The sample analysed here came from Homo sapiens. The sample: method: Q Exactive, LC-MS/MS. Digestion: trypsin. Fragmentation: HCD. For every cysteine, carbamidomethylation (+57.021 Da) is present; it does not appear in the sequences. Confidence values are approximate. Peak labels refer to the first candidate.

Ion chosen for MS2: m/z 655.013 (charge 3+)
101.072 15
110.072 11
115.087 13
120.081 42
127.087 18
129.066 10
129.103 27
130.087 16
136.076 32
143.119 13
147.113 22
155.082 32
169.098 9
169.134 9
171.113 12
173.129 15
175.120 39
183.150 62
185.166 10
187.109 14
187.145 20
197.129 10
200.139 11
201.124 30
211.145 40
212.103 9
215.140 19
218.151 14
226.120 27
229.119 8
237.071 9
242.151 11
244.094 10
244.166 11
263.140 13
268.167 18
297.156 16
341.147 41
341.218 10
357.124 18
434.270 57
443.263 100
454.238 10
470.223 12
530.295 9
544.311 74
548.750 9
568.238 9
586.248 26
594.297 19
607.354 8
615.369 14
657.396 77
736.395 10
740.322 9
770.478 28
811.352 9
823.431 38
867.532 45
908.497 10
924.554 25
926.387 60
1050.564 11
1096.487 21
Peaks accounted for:
y1 +K: 147.113
y2 +A: 218.151
y4 +PQ: 443.263
y5 +T: 544.311
y6 +I: 657.396
y7 +L: 770.478
y8 +P: 867.532
y8(2+): 434.270
y9 +G: 924.554
b6: 586.248
b8 +PG: 740.322
b10 +AD: 926.387
b12 +LG: 1096.487
y1-18: 129.103
y1-17: 130.087
y2-18: 200.139
y2-17: 201.124
b6-18: 568.238
a2: 187.109
int. PG-28: 127.087
int. AG: 129.066
int. LG-28: 143.119
int. PG: 155.082
int. LG: 171.113
int. PL-28: 183.150
int. IT-28: 187.145
int. IT-18: 197.129
int. PL: 211.145
int. IT: 215.140
int. QP: 226.120
int. DL: 229.119
int. DQ: 244.094
int. LGP: 268.167
int. PQA: 297.156
int. DQP: 341.147
Imm-Q: 101.072
Leading candidate: VN(deam)AGDQPGADLGPLITPQAK 70%; else VNAGDQ(deam)PGADLGPLITPQAK 30%
Same sequence; the site is what is uncertain.
Species: Homo sapiens
Precursor neutral mass: 1962.017 Da